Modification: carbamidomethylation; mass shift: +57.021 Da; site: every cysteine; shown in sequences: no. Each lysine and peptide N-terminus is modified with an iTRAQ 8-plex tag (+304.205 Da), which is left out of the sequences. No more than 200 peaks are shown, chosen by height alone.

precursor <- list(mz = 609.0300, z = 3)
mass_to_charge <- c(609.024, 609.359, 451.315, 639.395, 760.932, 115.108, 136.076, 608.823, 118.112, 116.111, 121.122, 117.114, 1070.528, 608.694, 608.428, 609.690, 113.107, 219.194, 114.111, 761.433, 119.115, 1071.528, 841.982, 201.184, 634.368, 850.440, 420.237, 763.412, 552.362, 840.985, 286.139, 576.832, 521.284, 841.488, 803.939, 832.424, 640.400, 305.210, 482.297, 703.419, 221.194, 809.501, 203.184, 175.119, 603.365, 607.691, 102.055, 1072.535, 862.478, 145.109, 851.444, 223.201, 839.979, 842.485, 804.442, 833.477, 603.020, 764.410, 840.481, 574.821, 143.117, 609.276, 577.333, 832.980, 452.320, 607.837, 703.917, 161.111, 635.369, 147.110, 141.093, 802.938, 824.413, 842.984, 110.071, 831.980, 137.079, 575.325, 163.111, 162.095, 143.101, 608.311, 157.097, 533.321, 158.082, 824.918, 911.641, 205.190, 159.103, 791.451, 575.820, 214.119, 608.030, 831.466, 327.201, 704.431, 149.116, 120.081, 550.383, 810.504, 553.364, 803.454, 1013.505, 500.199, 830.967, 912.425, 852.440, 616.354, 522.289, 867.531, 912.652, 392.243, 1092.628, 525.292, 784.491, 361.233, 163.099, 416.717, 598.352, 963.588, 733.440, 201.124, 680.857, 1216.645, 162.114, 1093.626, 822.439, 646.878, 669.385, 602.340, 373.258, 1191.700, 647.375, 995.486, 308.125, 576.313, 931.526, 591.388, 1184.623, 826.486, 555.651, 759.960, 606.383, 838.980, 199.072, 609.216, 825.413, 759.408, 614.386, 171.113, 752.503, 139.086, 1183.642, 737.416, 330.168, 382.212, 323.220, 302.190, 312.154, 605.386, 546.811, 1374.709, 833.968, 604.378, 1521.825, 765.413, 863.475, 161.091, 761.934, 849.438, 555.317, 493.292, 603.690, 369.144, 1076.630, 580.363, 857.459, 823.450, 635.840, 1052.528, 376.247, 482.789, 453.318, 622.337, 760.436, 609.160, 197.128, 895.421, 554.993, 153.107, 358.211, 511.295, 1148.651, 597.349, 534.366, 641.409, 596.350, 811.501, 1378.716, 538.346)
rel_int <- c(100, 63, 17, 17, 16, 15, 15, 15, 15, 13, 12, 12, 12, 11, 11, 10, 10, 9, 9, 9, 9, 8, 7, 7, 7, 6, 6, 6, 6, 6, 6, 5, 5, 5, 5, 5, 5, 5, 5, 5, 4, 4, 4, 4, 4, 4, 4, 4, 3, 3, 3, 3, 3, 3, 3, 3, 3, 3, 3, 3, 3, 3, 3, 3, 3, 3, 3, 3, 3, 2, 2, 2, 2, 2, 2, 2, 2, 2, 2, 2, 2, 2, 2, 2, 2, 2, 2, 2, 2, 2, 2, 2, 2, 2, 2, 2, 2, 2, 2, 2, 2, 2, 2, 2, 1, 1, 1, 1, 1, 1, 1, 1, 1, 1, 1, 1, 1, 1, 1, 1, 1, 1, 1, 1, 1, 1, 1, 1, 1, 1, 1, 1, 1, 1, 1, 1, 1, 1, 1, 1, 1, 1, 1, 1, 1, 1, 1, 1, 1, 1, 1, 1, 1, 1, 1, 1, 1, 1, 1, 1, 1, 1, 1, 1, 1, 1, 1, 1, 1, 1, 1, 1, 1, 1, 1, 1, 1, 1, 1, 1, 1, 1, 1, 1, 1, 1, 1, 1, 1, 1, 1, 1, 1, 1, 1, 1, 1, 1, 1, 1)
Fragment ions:
175.119 y1 +R
361.233 y3++ +NK
963.588 y5 +LE
482.297 y5++
1092.628 y6 +E
546.811 y6++
1191.700 y7 +V
596.350 y7++
646.878 y8++ +T
703.419 y9++ +L
420.237 b1 +D
533.321 b2 +L
634.368 b3 +T
733.440 b4 +V
862.478 b5 +E
704.431 y3-NH3
616.354 b3-H2O
392.243 a1
606.383 a3
603.020 precursor-H2O+++
609.024 precursor+++
102.055 imm(E)
305.210 cleaved tag
113.107 reporter ion
114.111 reporter ion
115.108 reporter ion
116.111 reporter ion
117.114 reporter ion
118.112 reporter ion
119.115 reporter ion
121.122 reporter ion
635.369 b3 isotope
647.375 y8++ isotope
703.917 y9++ isotope
863.475 b5 isotope
1093.626 y6 isotope
Putative peptide: DLTVELENKR, probable
PTMs: only the fixed ones
Formula: C65[13C]14H137N21[15N]2O25
Precursor error: +6.3 ppm
Intensity explained: 34%
Bonds covered: 7 of 9
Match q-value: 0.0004
Protein match: SHSP domain-containing protein (PTTT1_LOCUS6917, A0A8J9TET6)
Location: 108-117

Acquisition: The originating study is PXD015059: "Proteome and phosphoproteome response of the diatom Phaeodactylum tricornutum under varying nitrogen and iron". Sample species: Phaeodactylum tricornutum. Sample details: material: cells. The digesting enzyme was trypsin. Source instrument: LTQ Orbitrap Velos.